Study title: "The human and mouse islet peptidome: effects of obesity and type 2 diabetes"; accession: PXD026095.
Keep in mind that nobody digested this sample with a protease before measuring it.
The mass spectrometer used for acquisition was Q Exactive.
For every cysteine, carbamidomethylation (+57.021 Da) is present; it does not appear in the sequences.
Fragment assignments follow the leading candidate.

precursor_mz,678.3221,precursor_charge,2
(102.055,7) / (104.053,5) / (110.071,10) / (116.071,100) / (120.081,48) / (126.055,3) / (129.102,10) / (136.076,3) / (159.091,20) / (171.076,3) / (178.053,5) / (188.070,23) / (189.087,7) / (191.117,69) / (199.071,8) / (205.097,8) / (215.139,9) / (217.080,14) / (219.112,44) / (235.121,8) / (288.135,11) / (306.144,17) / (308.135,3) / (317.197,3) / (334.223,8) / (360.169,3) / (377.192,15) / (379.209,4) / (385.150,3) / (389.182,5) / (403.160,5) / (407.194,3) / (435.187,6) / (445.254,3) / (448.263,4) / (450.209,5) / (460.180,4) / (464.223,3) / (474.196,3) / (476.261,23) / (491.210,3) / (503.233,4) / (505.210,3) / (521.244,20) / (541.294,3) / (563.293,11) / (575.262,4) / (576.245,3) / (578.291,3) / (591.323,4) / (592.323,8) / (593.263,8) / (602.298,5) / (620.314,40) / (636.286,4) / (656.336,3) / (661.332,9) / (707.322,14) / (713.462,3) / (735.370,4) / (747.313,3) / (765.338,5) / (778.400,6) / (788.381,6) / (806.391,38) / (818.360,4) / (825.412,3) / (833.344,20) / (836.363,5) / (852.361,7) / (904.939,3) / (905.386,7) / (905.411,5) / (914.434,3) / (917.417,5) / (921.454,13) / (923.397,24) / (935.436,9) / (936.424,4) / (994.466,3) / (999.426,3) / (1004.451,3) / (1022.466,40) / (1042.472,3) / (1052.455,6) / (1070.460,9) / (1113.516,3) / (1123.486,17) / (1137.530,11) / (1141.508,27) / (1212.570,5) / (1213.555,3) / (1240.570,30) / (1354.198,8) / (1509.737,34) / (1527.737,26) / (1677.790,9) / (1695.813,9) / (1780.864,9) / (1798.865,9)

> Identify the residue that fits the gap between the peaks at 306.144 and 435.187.
With a residue mass of 129.043, glutamate (E) matches the gap of 129.043.

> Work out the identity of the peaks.
ion	m/z
y1	116.071
y2	215.139
y6	591.323
y8	735.370
y9	921.454
y11	1137.530
b2	219.112
b3	306.144
b4	435.187
b9	999.426
b10	1070.460
b11	1141.508
b12	1240.570
b3-H2O	288.135
b7-H2O	747.313
b9-H2O²⁺	491.210
b10-H2O	1052.455
b11-H2O	1123.486
a2	191.117
a4	407.194
a10	1042.472
a12	1212.570
internal SE-CO	189.087
internal SE-H2O	199.071
internal SE	217.080
internal PH	235.121
internal PHAA	377.192
internal HAAV	379.209
internal SEW-H2O	385.150
internal SEW	403.160
internal SEWG	460.180
internal PHAAV	476.261
imm E	102.055
imm H	110.071
imm F	120.081
imm W	159.091

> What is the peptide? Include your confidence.
AFSEWGSPHAAVP - 0.99